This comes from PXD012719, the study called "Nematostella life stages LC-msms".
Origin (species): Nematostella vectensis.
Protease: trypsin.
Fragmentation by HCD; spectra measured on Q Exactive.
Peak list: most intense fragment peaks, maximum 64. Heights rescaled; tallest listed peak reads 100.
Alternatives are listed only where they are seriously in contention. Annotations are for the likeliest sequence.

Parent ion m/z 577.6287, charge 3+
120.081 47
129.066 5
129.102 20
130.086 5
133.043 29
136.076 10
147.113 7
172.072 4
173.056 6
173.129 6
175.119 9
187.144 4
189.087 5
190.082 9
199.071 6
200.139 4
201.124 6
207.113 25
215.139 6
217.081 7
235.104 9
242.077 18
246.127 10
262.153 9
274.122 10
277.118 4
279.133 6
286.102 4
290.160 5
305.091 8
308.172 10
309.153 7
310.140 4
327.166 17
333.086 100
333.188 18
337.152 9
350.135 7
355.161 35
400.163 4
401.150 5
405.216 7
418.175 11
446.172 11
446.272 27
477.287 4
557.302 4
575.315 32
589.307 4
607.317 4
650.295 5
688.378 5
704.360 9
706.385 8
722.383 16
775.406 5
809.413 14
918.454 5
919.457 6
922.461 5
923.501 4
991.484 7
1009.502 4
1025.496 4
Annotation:
  175.119 y1 +R
  262.153 y2 +S
  333.188 y3 +A
  446.272 y4 +L
  575.315 y5 +E
  722.383 y6 +F
  809.413 y7 +S
  405.216 y7 2+
  1025.496 y9 +SE
  308.172 b3 +GIH
  607.317 b6 +PTT
  706.385 b7 +V
  922.461 b9 +SE
  1009.502 b10 +S
  557.302 y5-H2O
  290.160 b3-H2O
  589.307 b6-H2O
  688.378 b7-H2O
  775.406 b8-H2O
  991.484 b10-H2O
  120.081 Imm-F
Match: GIHPTTVSESFELASR (99%)
Elemental formula: C75H119N21O26
Calculated mass: 1729.8635 Da
Error: +0.4 ppm
Bonds covered: 10 of 15
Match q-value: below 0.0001
Neutral mass: 1729.864 Da
Residues the ladder does not order: G1-H3, P4-T6, S8-E9